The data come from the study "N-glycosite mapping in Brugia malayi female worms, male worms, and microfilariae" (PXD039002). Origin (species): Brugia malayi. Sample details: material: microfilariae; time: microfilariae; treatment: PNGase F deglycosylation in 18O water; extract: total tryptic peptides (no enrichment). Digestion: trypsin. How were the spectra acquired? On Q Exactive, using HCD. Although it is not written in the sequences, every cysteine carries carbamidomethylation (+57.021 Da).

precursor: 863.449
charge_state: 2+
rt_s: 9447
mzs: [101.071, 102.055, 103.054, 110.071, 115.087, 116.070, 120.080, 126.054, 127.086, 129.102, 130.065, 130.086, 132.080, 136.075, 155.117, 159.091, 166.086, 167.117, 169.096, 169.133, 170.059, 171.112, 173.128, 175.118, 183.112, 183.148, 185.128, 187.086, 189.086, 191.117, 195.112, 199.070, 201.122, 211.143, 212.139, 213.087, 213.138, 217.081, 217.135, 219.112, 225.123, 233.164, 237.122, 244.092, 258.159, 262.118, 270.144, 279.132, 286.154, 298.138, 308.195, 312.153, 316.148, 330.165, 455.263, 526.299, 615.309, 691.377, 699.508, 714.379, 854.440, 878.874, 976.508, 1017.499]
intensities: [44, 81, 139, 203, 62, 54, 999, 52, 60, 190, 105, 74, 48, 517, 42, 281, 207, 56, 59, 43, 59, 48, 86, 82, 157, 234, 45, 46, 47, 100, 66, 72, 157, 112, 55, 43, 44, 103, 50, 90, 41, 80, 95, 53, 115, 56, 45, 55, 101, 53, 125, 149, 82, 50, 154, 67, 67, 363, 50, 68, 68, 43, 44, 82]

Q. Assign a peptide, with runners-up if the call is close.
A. LSEVWVASYPPLFAF
Probability: 0.99

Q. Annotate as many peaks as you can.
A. immonium E 102.055, immonium F 120.080, immonium Y 136.075, immonium W 159.091, y1 166.086, int. PP-CO 167.117, int. VA 171.112, a2 173.128, b2-H2O 183.112, int. PL-CO 183.148, int. SE-CO 189.086, int. PP 195.112, int. SE-H2O 199.070, b2 201.122, int. PL 211.143, int. SE 217.081, y2-H2O 219.112, y2 237.122, int. VW-CO 258.159, int. VW 286.154, int. SEV-H2O 298.138, int. PPL 308.195, b3-H2O 312.153, int. SEV 316.148, b3 330.165, int. PPLF 455.263, int. PPLFA 526.299, b5 615.309, y6 691.377, b6 714.379, y7 854.440, b9-H2O 1017.499